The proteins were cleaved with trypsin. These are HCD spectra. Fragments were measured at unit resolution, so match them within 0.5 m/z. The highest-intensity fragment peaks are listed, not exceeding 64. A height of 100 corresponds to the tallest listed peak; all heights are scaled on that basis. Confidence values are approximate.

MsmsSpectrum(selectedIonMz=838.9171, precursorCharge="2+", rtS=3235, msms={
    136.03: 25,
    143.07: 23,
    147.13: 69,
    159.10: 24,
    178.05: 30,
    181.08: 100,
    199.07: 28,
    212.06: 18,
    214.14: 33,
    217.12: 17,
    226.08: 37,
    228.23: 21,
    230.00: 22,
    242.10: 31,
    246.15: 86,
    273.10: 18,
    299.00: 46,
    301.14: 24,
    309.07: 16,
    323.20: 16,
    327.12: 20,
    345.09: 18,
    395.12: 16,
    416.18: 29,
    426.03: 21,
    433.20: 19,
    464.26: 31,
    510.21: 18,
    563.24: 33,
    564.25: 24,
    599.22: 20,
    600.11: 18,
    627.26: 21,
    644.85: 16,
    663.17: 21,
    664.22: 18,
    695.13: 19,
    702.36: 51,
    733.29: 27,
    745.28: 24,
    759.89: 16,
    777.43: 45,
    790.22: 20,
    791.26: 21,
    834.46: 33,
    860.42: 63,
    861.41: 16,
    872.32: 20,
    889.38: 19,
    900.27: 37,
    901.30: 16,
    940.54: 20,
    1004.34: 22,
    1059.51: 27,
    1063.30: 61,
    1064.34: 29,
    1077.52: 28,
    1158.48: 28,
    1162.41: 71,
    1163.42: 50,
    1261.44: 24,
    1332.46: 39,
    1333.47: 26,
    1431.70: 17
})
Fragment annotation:
mz,ion
147.13,y1 +K
246.15,y2 +V
345.09,y3 +V
416.18,y4 +A
777.43,y7 +YVV
940.54,y8 +Y
1077.52,y9 +H
702.36,y12 2+ +PQT
759.89,y13 2+ +D
159.10,b1 +[Carbamyl]-D
600.11,b5
900.27,b7 +HY
1063.30,b8 +Y
1162.41,b9 +V
1261.44,b10 +V
1332.46,b11 +A
1431.70,b12 +V
327.12,y3-H2O
1059.51,y9-H2O
872.32,a7
136.03,imm Y
901.30,b7 13C
1064.34,b8 13C
1163.42,b9 13C
1333.47,b11 13C
Best hit: [Carbamyl]-DDPQTHYYVVAVVK (good, 90%)
Modifications: carbamylation on the N-terminus
Chemical formula: C76H113N19O24
Monoisotopic mass: 1675.8206 Da
Precursor error: -0.6 ppm
Bonds covered: 11 of 13
Neutral mass: 1675.820 Da
Residues the ladder does not order: P3-T5